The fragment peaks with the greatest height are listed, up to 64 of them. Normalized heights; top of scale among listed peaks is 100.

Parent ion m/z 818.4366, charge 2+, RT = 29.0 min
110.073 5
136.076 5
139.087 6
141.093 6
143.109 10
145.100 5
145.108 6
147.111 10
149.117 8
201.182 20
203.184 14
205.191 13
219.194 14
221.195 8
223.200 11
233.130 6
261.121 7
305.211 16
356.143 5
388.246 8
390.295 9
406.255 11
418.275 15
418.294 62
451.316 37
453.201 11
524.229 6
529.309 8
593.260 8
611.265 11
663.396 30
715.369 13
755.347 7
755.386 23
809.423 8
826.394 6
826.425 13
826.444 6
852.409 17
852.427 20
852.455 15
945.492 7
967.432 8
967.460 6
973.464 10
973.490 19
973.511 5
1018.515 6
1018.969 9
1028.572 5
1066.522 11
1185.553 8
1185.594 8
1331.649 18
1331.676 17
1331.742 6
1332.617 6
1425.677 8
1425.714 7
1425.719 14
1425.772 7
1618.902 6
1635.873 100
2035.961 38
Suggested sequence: [iTRAQ8plex]-TSFDAFPDK[iTRAQ8plex]
Posterior probability: 99%
Mods: an iTRAQ 8-plex tag on the N-terminus and an iTRAQ 8-plex tag on K9; Chemical formula: C61[13C]14H114N16[15N]2O22; Monoisotopic mass: 1634.8765 Da; Precursor error: -10.9 ppm; Bond coverage: 5 of 8; Organism: Felis catus
Fragment annotation: y1+ (451.316), y3+ (663.396), b1+ (406.255), b4+ (755.386), b5+ (826.425), b6+ (973.490), a6+ (945.492), p+ (1635.873), whole tag (305.211)

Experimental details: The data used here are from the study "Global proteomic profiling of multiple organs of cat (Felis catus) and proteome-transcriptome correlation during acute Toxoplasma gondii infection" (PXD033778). Source species: Felis catus. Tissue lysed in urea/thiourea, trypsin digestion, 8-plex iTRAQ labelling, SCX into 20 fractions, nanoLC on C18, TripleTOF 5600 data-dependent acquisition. Experimental condition: time: 7 days post-infection. Digestion was done with trypsin. The experiment used TripleTOF 5600 as its mass spectrometer.